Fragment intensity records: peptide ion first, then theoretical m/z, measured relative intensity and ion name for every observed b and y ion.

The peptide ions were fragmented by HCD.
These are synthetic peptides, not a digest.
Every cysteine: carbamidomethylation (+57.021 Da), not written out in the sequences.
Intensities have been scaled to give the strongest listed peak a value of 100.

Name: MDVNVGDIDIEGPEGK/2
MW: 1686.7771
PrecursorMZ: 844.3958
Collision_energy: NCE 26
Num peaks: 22
204.134 4 y2
247.075 22 b2
346.143 13 b3
430.230 6 y4
460.186 29 b4
487.251 20 y5
559.254 25 b5
614.806 2 y12^2
616.294 14 y6
671.828 2 y13^2
721.362 4 y14^2
729.378 7 y7
731.303 3 b7
844.405 42 y8
957.489 12 y9
959.414 2 b9
1072.516 11 y10
1129.537 100 y11
1201.541 1 b11
1228.606 17 y12
1342.649 14 y13
1441.717 1 y14

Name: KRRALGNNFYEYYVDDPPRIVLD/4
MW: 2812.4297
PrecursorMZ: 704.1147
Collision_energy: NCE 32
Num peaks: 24
134.045 21 y1
247.129 27 y2
405.248 30 y7^2
450.574 4 b11^3
455.770 6 b8^2
504.928 2 b12^3
529.304 13 b9^2
610.836 13 b10^2
615.382 2 y5
675.357 97 b11^2
712.435 22 y6
756.889 100 b12^2
785.726 12 b19^3
809.488 77 y7
823.421 11 b20^3
838.421 72 b13^2
856.443 26 b21^3
887.955 7 b14^2
894.138 6 b22^3
924.515 8 y8
945.468 16 b15^2
1002.982 65 b16^2
1039.542 13 y9
1138.610 5 y10

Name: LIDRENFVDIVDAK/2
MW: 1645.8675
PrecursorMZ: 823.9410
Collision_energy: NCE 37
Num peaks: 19
147.113 22 y1
218.150 37 y2
227.175 8 b2
333.177 20 y3
432.245 7 y4
444.732 2 b7^2
498.303 3 b4
545.329 4 y5
551.780 4 b9^2
627.346 2 b5
660.356 2 y6
741.389 8 b6
888.457 13 b7
987.526 6 b8
1102.553 100 b9
1215.637 12 b10
1314.705 4 b11
1429.732 20 b12
1500.769 2 b13

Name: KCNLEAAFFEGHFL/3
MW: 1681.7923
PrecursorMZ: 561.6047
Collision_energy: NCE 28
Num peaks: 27
132.102 5 y1
279.170 4 y2
289.133 1 b2
323.155 15 b5^2
358.673 24 b6^2
375.184 28 y6^2
394.192 15 b7^2
403.176 4 b3
416.229 11 y3
448.719 31 y7^2
467.726 4 b8^2
473.251 34 y4
484.237 2 y8^2
516.260 15 b4
584.277 12 y10^2
602.293 61 y5
645.302 32 b5
702.822 3 b12^2
716.340 67 b6
749.362 97 y6
776.356 2 b13^2
787.377 100 b7
896.430 41 y7
934.445 33 b8
967.467 8 y8
1038.504 4 y9
1081.514 2 b9

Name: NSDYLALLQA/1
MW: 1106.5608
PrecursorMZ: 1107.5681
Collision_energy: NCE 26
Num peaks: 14
202.082 9 b2
218.114 14 y2
317.109 14 b3
331.198 8 y3
444.282 5 y4
480.173 28 b4
515.319 7 y5
593.257 29 b5
628.403 3 y6
664.294 100 b6
777.378 84 b7
791.466 2 y7
890.462 34 b8
1018.520 6 b9

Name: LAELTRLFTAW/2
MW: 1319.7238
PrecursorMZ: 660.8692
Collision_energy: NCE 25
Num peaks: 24
185.128 38 b2
205.097 100 y1
276.134 51 y2
314.171 26 b3
377.182 16 y3
427.255 6 b4
472.782 2 b8^2
523.306 11 b9^2
524.250 6 y4
528.303 2 b5
558.824 5 b10^2
568.809 3 y9^2
604.327 1 y10^2
637.334 2 y5
684.404 8 b6
793.436 7 y6
797.488 13 b7
894.483 21 y7
944.556 32 b8
1007.567 15 y8
1045.604 28 b9
1116.641 55 b10
1136.610 23 y9
1207.647 7 y10

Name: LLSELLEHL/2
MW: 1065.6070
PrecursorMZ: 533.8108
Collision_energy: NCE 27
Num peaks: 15
227.175 32 b2
269.161 16 y2
314.207 4 b3
398.203 8 y3
420.727 2 y7^2
443.250 4 b4
468.263 4 b8^2
477.269 2 y8^2
511.287 11 y4
556.334 1 b5
624.372 14 y5
753.414 8 y6
840.446 100 y7
935.520 2 b8
953.530 12 y8

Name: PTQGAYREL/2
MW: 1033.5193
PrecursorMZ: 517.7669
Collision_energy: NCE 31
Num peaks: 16
132.102 2 y1
199.108 43 b2
327.166 10 b3
384.188 3 b4
387.698 3 b7^2
417.246 8 y3
418.717 8 y7^2
452.220 12 b8^2
455.225 3 b5
469.241 9 y8^2
580.309 17 y4
651.346 12 y5
708.367 100 y6
836.426 96 y7
903.432 3 b8
937.474 67 y8

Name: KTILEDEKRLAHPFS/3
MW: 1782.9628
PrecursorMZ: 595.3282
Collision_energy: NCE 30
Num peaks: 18
106.050 3 y1
230.150 8 b2
253.118 13 y2
343.234 5 b3
350.171 75 y3
478.277 11 y8^2
487.230 2 y4
542.799 10 y9^2
558.267 3 y5
600.312 7 y10^2
649.377 4 b11^2
664.833 9 y11^2
700.388 7 b6
717.907 100 b12^2
721.375 29 y12^2
777.917 45 y13^2
828.441 68 y14^2
829.430 22 b7

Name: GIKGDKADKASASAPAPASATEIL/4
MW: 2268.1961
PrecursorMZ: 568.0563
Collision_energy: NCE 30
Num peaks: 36
132.102 55 y1
171.113 2 b2
245.186 22 y2
299.208 1 b3
356.229 2 b4
434.233 5 b14^3
457.259 6 b9^2
466.584 9 b15^3
471.256 4 b5
490.263 14 b16^3
492.777 2 b10^2
522.614 13 b17^3
536.293 3 b11^2
546.293 15 b18^3
571.812 7 b12^2
575.304 12 b19^3
598.983 3 b20^3
615.328 8 b13^2
632.666 8 b21^3
650.846 65 b14^2
675.680 1 b22^3
699.373 7 b15^2
700.371 3 y22^3
704.383 3 y7
734.891 100 b16^2
783.418 2 b17^2
785.415 5 b8
801.435 5 y8
818.936 34 b18^2
862.452 11 b19^2
897.971 12 b20^2
948.495 4 b21^2
984.547 2 b10
1013.016 10 b22^2
1300.686 3 b14
1468.775 2 b16

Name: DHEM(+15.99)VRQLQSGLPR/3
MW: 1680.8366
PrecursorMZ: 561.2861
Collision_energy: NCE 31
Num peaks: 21
175.119 10 y1
253.093 91 b2
272.172 7 y2
382.136 18 b3
392.674 6 b6^2
442.277 9 y4
456.703 7 b7^2
513.245 8 b8^2
527.809 25 y9^2
529.171 6 b4
529.309 32 y5
577.275 7 b9^2
620.791 3 b10^2
628.240 2 b5
649.301 6 b11^2
650.861 36 y11^2
657.368 23 y6
705.843 5 b12^2
715.383 100 y12^2
770.452 5 y7
898.510 5 y8

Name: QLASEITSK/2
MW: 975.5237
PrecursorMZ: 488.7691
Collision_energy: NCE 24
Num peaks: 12
147.113 7 y1
234.145 13 y2
242.150 19 b2
313.187 6 b3
332.679 5 y6^2
335.193 28 y3
368.198 23 y7^2
448.277 29 y4
577.319 33 y5
664.351 71 y6
735.388 100 y7
848.472 8 y8

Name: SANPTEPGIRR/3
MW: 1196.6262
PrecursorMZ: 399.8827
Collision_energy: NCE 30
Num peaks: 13
159.076 18 b2
175.119 13 y1
251.166 1 y4^2
273.119 2 b3
299.693 51 y5^2
364.214 6 y6^2
414.738 18 y7^2
463.264 100 y8^2
520.286 32 y9^2
555.804 2 y10^2
598.378 18 y5
727.421 3 y6
828.469 3 y7

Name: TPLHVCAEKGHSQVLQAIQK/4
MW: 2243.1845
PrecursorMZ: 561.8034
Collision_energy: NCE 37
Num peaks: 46
147.113 77 y1
199.108 47 b2
230.150 3 y4^2
275.171 89 y2
294.179 33 y5^2
312.192 11 b3
354.679 9 b6^2
388.255 69 y3
390.197 6 b7^2
410.873 4 b11^3
439.884 34 b12^3
449.251 36 b4
459.293 99 y4
482.570 29 b13^3
515.593 23 b14^3
547.277 6 b10^2
548.319 27 b5
553.287 14 b15^3
566.298 6 y15^3
576.330 11 y10^2
587.351 80 y5
595.974 4 b16^3
599.321 6 y16^3
604.841 4 y11^2
615.806 30 b11^2
619.653 6 b17^3
645.007 50 y17^3
659.322 26 b12^2
682.702 10 y18^3
700.435 100 y6
708.350 30 b6
715.053 7 y19^3
723.351 46 b13^2
768.928 19 y14^2
772.886 36 b14^2
779.387 26 b7
799.504 43 y7
829.428 27 b15^2
848.944 33 y15^2
893.457 10 b16^2
898.478 23 y16^2
908.429 10 b8
928.975 10 b17^2
1014.594 20 y9
1151.653 6 y10
1208.675 6 y11